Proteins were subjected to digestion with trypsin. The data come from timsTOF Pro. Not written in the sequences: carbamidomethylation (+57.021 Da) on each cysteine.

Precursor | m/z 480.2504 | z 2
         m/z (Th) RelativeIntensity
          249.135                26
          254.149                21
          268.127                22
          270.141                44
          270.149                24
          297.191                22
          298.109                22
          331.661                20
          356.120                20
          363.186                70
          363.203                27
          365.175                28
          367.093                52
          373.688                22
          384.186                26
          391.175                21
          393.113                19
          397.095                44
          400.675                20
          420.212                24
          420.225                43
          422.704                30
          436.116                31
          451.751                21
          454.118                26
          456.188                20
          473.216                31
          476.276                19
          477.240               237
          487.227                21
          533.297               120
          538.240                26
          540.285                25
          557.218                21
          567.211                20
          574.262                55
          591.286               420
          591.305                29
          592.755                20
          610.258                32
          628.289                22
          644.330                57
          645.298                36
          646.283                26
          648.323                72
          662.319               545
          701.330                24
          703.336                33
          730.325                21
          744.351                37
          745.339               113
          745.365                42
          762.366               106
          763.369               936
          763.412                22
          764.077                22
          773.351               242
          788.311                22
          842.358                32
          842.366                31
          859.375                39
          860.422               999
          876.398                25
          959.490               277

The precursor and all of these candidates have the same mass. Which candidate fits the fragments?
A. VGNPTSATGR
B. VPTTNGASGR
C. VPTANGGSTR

C: VPTANGGSTR.

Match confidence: very high, 99%
Annotation:
331.66 → y7^2+
363.20 → y3
384.19 → int. PTAN
420.23 → y4
477.24 → y5
540.29 → b6
574.26 → y6-NH3
591.29 → y6
645.30 → y7-NH3
662.32 → y7
745.37 → y8-H2O
763.37 → y8
860.42 → y9
959.49 → p